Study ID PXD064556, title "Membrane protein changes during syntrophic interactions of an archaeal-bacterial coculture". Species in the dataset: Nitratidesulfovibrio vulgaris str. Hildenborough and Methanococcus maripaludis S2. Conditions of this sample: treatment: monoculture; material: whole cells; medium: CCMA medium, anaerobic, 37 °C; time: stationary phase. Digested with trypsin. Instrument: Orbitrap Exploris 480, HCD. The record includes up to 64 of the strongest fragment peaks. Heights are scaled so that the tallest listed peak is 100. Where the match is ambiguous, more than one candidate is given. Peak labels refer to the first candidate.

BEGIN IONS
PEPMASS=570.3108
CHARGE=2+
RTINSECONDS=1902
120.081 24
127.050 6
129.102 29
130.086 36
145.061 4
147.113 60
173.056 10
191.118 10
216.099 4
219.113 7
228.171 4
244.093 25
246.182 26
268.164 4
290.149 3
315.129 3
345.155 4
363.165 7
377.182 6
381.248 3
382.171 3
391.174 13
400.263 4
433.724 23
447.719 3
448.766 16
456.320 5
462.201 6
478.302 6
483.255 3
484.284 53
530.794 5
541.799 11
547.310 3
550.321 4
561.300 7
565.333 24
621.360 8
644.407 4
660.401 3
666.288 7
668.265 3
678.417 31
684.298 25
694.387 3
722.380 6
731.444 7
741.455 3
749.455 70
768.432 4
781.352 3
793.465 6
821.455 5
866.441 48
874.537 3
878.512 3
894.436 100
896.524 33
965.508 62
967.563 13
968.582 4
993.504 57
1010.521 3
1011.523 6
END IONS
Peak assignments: none made
Peptide call: no reliable match
Precursor neutral mass: 1138.607 Da